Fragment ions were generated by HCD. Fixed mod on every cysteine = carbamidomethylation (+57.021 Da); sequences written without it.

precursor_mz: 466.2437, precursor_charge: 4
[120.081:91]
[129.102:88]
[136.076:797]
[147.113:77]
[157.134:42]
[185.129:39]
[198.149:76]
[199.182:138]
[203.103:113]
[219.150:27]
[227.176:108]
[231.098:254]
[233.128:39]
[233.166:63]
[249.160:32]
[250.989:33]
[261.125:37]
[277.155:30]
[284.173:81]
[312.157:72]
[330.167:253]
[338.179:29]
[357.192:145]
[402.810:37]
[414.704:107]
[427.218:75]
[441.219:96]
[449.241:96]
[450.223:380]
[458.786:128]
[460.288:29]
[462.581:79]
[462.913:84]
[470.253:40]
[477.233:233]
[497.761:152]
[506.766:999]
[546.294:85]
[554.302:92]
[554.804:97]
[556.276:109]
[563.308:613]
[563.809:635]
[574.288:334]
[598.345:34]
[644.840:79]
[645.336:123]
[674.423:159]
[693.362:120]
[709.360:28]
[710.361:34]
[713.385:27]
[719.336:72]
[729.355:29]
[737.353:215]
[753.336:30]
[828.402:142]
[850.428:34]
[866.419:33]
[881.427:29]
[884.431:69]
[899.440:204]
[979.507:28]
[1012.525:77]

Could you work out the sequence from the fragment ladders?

The precursor m/z of 466.2437 at charge 4+ translates to a neutral mass of 1860.946 Da.

y ladder from the C-terminus, baseline water + proton = 19.018:
y1 147.113: +128.095 = K
y2 284.173: +137.060 = H
y3 470.253: +186.080 = W
y4 598.345: +128.092 = K
y6 828.402: +230.057 = perhaps D + D
y7 899.440: +71.038 = A
y8 1012.525: +113.085 = L/I
Step from the final y ion to the whole peptide (MH+): 849.43 = a gap that this step does not resolve

b ladder, read from the N-terminal end, beginning with a proton (1.007):
b2 231.098: +230.091 = a gap that fits E + T, or M + V (order open)
b3 330.167: +99.069 = V
b4 477.233: +147.066 = F
b5 574.288: +97.055 = P
b6 737.353: +163.065 = Y

The complement of y 1012.525 lies 113.08 from b 737.353: L/I

Reading, N- to C-terminus: <230.091>VFPYLLA<230.057>KWHK (unresolved stretches are given as masses). Any L could be I.

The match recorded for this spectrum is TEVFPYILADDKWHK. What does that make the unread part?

The gap of 230.091 is TE, calculated 230.090.
The gap of 230.057 is DD, calculated 230.054.
Calculated mass 1860.941 Da; observed 1860.946 Da.

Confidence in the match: 0.99
Fragment ions: imm F = 120.08; y1-H2O = 129.10; imm Y = 136.08; y1 = 147.11; internal LA-CO = 157.13; internal LA = 185.13; internal IL-CO = 199.18; a2 = 203.10; internal IL = 227.18; b2 = 231.10; internal PY-CO = 233.13; internal YI-CO = 249.16; internal PY = 261.13; internal YI = 277.16; y2 = 284.17; b3-H2O = 312.16; b3 = 330.17; y8+++ = 338.18; y5++ = 357.19; y6++ = 414.70; y7-H2O++ = 441.22; a4 = 449.24; y7++ = 450.22; y11+++ = 462.58; y11+++ isotope = 462.91; y3 = 470.25; b4 = 477.23; y8-H2O++ = 497.76; y8++ = 506.77; a5 = 546.29; y9-H2O++ = 554.30; y9-H2O++ isotope = 554.80; b5-H2O = 556.28; y9++ = 563.31; y9++ isotope = 563.81; b5 = 574.29; y4 = 598.35; y10++ = 644.84; y10++ isotope = 645.34; y11++ = 693.36; a6 = 709.36; b6-H2O = 719.34; b6 = 737.35; y6 = 828.40; y7-H2O = 881.43; y7 = 899.44; y8 = 1012.53